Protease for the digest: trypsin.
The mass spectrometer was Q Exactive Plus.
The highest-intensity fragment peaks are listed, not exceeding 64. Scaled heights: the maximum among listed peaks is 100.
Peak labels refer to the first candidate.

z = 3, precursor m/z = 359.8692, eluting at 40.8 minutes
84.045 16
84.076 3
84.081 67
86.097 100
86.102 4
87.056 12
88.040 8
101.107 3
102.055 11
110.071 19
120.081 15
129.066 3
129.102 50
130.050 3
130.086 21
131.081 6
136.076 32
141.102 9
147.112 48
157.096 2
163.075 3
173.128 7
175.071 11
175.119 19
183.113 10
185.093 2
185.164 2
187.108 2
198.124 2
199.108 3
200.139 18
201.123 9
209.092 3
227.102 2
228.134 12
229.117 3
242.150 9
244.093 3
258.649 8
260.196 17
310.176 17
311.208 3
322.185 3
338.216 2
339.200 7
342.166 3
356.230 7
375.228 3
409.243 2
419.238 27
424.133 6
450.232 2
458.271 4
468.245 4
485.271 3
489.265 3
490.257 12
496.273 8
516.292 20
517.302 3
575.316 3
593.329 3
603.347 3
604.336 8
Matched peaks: 147.112: y1+; 310.176: y2+; 409.243: y3+; 496.273: y4+; 593.329: y5+; 356.230: b3+; 485.271: b4+; 129.102: y1-H2O+; 130.086: y1-NH3+; 575.316: y5-H2O+; 338.216: b3-H2O+; 339.200: b3-NH3+; 468.245: b4-NH3+; 101.107: a1+; 84.045: imm E-H2O; 84.081: imm K-NH3; 86.097: imm L/I; 87.056: imm N; 102.055: imm E; 136.076: imm Y
Potential peptides: {"KLNEPSVYK": 0.99}
Modified residues: none
Molecular formula: C49H80N12O15
Bond coverage: 6 of 8
Protein match: Endoplasmin, putative (PBANKA_1437300, A0A509B0M9)
Precursor neutral mass: 1076.586 Da
Order not shown by the fragments: K1-N3